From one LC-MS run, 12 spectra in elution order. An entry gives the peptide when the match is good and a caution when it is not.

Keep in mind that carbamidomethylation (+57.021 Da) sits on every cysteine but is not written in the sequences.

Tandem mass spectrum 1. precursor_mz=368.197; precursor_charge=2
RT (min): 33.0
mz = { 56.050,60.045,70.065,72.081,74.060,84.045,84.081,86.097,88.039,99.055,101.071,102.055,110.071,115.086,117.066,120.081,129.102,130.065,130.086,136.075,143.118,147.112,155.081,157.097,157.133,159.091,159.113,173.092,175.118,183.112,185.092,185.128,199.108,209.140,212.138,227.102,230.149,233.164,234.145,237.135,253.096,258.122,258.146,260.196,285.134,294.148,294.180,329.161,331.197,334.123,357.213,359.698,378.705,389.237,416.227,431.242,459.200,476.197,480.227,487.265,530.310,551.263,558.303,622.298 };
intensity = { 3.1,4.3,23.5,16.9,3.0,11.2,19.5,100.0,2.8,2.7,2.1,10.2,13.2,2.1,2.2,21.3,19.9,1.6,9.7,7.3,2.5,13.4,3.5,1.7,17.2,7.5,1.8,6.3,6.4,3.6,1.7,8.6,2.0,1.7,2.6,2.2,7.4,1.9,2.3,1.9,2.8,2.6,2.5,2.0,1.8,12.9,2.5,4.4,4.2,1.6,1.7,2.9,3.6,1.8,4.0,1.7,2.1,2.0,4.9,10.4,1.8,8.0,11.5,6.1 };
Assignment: no confident match

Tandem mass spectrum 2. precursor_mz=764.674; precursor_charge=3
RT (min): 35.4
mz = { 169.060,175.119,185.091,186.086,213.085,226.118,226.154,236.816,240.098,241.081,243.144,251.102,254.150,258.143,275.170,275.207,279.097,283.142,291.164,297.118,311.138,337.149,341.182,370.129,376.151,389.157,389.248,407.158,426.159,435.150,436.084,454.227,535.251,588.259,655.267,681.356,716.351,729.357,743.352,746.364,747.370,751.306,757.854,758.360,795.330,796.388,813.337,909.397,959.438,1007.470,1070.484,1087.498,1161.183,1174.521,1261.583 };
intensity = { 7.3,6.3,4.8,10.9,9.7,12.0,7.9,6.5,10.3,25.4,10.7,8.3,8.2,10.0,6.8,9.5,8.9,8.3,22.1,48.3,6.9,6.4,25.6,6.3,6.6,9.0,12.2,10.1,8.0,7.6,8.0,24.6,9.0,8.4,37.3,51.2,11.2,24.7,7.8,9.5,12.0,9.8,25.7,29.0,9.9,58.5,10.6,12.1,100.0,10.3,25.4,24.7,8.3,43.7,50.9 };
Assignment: not identified

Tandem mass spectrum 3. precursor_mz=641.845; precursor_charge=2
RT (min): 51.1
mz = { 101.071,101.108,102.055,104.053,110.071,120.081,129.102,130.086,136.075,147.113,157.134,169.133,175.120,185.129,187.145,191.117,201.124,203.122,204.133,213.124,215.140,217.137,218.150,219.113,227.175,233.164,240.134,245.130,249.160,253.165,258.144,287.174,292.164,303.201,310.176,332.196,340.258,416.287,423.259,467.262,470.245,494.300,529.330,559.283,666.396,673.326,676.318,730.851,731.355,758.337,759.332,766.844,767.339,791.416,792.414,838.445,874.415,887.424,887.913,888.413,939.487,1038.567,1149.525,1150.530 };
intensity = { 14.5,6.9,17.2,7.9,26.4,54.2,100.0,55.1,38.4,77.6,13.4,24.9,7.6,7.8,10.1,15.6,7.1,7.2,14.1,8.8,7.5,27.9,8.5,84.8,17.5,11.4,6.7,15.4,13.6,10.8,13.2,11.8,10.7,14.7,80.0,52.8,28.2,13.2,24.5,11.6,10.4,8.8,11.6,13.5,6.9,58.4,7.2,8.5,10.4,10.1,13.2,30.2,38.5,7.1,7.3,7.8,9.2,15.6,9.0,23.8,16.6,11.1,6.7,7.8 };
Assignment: unidentified

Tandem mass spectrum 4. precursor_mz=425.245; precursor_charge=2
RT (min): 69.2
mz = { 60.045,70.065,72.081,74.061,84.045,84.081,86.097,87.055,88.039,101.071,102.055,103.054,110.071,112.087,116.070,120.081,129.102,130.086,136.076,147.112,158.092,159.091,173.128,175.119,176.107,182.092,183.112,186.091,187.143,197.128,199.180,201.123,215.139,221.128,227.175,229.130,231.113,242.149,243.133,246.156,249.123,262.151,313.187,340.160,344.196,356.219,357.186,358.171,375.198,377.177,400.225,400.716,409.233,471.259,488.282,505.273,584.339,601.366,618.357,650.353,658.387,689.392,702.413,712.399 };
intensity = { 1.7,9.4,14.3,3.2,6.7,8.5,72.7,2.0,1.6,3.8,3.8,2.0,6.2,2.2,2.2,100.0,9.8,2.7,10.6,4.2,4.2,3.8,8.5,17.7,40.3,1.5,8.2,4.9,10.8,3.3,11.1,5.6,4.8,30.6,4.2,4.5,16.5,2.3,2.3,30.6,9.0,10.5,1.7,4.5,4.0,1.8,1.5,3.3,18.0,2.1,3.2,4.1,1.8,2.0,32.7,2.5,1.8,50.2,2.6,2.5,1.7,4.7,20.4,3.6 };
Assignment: FTLIEAR
ID confidence: very strong
Peak labels:
imm. F 120.081
imm. L/I 86.097
y5 601.366
y4 488.282
y2 246.156
a2 221.128
y6 702.413
y3 375.198
y1 175.119
b2-H2O 231.113
internal LI-CO 199.180
internal TL-CO 187.143
b2 249.123
imm. E-H2O 84.045
internal TL 215.139
y2-NH3 229.130
y1-NH3 158.092
internal LI 227.175
b3-H2O 344.196
imm. E 102.055
y3-NH3 358.171
internal TL-H2O 197.128
imm. T 74.061
internal IE 243.133
imm. R-NH3 112.087
y4-NH3 471.259
y5-NH3 584.339
internal LIE 356.219
y3-H2O 357.186

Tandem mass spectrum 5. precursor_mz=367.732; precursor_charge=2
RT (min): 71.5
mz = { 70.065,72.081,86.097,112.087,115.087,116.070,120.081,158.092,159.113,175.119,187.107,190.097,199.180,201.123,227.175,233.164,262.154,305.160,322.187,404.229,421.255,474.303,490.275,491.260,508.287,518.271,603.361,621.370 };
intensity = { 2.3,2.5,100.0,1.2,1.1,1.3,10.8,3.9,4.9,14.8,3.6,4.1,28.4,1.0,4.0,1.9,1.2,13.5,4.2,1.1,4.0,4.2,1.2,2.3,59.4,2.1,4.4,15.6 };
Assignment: IFKAGAK
ID confidence: very weak
Peak labels:
imm. L/I 86.097
y6 621.370
imm. F 120.081
y5 474.303
a2 233.164
internal FKAG 404.229
y2-NH3 201.123

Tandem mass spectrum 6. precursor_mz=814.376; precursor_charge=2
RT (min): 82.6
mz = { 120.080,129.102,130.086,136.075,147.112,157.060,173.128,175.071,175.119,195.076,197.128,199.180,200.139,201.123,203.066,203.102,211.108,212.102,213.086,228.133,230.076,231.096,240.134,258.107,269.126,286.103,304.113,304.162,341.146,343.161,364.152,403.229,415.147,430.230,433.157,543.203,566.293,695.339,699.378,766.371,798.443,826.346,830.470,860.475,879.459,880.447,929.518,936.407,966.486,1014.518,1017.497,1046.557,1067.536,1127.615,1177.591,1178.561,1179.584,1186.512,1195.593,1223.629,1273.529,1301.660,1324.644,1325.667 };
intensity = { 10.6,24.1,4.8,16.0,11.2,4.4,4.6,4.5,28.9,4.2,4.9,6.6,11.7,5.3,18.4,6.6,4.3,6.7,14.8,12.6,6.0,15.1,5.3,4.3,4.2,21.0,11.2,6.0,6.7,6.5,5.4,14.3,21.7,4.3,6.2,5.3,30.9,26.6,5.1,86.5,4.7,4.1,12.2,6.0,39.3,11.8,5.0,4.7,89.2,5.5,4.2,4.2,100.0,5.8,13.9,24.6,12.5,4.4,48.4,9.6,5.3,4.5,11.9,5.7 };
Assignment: no peptide assigned

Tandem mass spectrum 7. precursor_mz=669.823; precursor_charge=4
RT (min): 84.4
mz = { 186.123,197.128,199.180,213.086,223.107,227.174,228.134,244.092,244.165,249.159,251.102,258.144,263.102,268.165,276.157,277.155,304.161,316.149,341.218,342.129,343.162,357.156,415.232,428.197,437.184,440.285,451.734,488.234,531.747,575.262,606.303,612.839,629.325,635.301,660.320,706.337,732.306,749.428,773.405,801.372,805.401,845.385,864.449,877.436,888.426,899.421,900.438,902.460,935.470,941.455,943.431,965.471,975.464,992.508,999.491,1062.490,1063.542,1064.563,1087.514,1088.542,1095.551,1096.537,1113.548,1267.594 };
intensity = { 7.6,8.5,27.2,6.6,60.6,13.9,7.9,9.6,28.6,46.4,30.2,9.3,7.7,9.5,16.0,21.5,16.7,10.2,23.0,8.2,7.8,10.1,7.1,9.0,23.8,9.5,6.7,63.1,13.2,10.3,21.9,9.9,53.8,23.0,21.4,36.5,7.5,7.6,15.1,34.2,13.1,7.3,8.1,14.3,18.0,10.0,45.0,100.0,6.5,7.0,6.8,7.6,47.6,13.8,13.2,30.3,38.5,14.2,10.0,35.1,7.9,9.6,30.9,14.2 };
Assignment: not identified
A peptide near this m/z would explain some peaks: IINVVGDPIDER, 2+, precursor 670.36. Ions: b2 227.174, y2 304.161, b3 341.218, b4 440.285, y5 629.325, y7 801.372, y8 900.438, y10 1113.548

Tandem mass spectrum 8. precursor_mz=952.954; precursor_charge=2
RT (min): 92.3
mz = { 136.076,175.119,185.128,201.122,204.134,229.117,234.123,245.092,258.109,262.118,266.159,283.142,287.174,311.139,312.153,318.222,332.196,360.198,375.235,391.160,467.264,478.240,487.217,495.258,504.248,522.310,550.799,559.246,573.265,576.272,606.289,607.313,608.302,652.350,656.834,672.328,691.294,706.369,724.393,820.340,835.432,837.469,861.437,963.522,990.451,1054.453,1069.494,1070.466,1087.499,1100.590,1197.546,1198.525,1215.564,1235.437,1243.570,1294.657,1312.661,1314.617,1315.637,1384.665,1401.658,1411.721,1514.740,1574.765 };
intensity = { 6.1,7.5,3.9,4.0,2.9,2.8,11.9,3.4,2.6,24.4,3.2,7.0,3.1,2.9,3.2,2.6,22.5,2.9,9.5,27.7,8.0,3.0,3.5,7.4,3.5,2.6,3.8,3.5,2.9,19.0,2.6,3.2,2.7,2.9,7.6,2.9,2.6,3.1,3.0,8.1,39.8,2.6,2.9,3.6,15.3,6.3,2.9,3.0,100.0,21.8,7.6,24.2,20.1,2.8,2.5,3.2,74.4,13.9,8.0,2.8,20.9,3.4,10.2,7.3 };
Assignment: unassigned
A peptide near this m/z would explain some peaks: ALFYVPDHKPTFDLSR, 2+, precursor 953.50. Ions: y1 175.119, b2 185.128, b3 332.196, y3 375.235, b4 495.258, y7 835.432, y8 963.522, y9 1100.590, y11 1312.661

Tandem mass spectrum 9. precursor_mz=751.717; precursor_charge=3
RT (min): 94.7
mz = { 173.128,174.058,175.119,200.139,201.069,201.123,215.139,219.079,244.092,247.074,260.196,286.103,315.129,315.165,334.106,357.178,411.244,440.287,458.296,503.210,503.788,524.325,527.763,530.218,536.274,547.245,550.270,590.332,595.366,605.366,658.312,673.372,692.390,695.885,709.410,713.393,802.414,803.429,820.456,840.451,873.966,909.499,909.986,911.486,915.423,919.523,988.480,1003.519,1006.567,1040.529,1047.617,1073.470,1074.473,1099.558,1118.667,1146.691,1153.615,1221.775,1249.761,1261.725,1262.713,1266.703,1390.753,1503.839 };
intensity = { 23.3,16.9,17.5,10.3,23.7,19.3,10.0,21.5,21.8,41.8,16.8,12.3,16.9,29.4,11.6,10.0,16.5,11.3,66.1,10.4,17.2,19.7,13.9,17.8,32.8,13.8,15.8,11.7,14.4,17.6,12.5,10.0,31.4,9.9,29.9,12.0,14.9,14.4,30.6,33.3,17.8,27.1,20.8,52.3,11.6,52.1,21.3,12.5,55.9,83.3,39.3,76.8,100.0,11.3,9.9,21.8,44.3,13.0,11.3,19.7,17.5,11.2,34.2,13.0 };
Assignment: unassigned

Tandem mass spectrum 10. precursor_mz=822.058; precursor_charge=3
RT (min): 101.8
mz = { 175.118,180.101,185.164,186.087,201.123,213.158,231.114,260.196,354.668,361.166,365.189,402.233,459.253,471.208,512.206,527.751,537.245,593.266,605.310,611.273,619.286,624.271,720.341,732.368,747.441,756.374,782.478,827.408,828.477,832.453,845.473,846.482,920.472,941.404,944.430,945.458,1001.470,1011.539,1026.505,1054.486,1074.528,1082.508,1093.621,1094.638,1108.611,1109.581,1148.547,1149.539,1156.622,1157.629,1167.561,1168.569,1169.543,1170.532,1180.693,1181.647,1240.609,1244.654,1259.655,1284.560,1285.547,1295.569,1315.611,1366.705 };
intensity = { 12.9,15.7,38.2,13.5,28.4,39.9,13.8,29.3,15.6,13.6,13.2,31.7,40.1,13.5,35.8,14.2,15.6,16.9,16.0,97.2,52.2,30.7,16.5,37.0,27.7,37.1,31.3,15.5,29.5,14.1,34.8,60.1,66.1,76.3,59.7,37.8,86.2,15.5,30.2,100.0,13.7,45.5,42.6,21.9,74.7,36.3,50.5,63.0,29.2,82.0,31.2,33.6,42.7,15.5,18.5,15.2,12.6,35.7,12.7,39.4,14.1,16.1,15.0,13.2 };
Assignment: THGTDVPLVLM[Oxidation]NSFNTDEDTLK picked at isotope +1
ID confidence: moderate
Peak labels:
b6 611.273
b9 920.472
y9 1082.508
y10 1169.543
y4-NH3 459.253
b14-NH3++ 756.374
b5 512.206
y2 260.196
b6-H2O 593.266
y6 720.341
y5 605.310
b7++ 354.668

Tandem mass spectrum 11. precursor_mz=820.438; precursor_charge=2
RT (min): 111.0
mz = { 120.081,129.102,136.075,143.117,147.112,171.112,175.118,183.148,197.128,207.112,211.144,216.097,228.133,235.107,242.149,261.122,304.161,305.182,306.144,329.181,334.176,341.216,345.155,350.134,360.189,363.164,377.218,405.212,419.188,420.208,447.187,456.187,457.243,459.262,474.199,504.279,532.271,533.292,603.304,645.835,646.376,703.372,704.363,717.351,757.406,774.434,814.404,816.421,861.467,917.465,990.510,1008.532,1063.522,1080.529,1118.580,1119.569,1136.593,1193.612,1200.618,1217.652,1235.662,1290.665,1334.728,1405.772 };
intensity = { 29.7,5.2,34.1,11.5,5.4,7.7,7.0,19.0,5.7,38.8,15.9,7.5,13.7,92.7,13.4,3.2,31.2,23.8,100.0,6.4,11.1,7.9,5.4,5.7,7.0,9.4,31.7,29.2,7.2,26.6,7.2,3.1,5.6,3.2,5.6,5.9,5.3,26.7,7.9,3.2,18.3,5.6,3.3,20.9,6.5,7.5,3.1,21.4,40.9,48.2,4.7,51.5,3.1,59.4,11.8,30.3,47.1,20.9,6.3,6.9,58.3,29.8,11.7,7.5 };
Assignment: no confident match

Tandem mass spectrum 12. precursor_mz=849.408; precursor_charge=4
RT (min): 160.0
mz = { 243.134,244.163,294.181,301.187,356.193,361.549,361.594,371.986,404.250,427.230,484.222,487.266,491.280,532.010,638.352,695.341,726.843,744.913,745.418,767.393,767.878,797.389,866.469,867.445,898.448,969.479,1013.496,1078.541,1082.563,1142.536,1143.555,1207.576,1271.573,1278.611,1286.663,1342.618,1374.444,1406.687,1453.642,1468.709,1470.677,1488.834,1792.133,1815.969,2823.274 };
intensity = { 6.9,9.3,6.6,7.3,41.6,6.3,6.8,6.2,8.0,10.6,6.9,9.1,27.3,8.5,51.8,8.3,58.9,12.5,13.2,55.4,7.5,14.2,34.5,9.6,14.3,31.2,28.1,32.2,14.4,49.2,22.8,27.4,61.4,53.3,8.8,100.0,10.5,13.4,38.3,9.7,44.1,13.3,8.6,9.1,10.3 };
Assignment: unknown
A peptide near this m/z would explain some peaks: NIQAEEM[Oxidation]VEFSSGLK, 2+, precursor 849.41. Ions: b3 356.193, y4 404.250, b4 427.230, y5 491.280, y6 638.352, y7 767.393, y9 1013.496, y10 1142.536, y12 1342.618, y13 1470.677

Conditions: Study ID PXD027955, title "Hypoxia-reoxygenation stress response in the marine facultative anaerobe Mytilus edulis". The sample comes from Mytilus edulis. The digestion used trypsin. For these measurements the instrument was Q Exactive.